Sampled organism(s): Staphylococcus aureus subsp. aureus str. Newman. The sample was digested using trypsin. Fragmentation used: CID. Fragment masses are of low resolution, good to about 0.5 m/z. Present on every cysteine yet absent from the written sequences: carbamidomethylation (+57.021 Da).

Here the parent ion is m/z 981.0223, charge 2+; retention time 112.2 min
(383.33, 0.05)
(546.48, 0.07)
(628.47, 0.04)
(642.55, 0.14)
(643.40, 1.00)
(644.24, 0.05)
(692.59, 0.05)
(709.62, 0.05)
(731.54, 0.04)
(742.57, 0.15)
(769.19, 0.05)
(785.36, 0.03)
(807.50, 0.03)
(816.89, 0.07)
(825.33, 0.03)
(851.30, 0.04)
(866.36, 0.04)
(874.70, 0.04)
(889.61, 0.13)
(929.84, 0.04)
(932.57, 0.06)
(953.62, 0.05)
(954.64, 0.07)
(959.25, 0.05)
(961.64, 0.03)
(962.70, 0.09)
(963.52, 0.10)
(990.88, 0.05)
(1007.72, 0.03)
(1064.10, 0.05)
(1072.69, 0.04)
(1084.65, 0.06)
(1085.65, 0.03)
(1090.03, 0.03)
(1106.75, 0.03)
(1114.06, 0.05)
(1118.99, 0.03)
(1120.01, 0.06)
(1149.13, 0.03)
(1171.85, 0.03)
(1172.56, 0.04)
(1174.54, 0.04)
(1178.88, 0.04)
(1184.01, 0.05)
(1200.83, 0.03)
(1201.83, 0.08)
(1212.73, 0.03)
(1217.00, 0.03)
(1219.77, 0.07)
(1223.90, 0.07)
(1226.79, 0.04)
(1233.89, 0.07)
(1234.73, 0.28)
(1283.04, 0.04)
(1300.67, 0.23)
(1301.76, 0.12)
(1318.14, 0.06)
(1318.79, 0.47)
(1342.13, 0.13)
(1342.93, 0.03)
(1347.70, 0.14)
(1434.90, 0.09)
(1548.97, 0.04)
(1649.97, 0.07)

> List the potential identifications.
{"VIVTNSIDETFVPYVEK(+8)": "almost certain, 99%"}

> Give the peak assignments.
{"383.33": "y3+", "546.48": "y4+", "643.40": "y5+", "742.57": "y6+", "889.61": "y7+", "1234.73": "y10+", "1347.70": "y11+", "1434.90": "y12+", "1548.97": "y13+", "1072.69": "b10+", "1219.77": "b11+", "1318.79": "b12+", "709.62": "b7-H2O+", "953.62": "b9-H2O+", "954.64": "b9-NH3+", "1201.83": "b11-H2O+", "1300.67": "b12-H2O+", "644.24": "y5+ iso1"}

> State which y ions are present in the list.
y3, y4, y5, y6, y7, y10, y11, y12 and y13.

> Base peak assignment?
m/z 643.40 is assigned as y5+, that is, the last 5 residues (PYVEK), charge 1+.

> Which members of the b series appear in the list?
b10, b11 and b12.

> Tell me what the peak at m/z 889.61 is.
The peak at m/z 889.61 is assigned to y7+, which represents the last 7 residues (FVPYVEK), charge 1+.